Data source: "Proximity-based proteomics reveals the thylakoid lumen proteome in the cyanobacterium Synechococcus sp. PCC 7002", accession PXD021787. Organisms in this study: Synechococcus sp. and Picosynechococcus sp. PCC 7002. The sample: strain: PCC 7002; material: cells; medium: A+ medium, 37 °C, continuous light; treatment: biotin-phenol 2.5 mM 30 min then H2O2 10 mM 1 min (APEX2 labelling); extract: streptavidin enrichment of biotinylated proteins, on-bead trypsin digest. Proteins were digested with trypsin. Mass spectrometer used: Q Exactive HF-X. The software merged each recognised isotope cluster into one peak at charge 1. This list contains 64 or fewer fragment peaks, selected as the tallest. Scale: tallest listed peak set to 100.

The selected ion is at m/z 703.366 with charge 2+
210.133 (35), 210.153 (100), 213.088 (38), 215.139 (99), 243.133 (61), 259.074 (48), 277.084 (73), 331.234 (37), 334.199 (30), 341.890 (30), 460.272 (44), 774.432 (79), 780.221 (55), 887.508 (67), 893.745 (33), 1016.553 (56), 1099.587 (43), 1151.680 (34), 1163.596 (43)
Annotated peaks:
ion	m/z
y3 +AIK	331.234
y4 +E	460.272
y7 +NSL	774.432
y8 +L	887.508
y9 +E	1016.553
y10 +M(ox)	1163.596
b2 +IE	243.133
y10-CH4SO	1099.587
a2	215.139
int EM(ox)-H2O	259.074
int EM(ox)	277.084
Best hit: IEM(ox)ELNSLEAIK (prob. 99%)
Mods: oxidation on M3 | Molecular formula: C60H104N14O22S | Explained intensity: 65% | Cleavages seen: 6 of 11 | From protein: LysR family transcriptional regulator (C7K08_08575, A0A2P7EDM9) | Precursor neutral mass: 1404.717 Da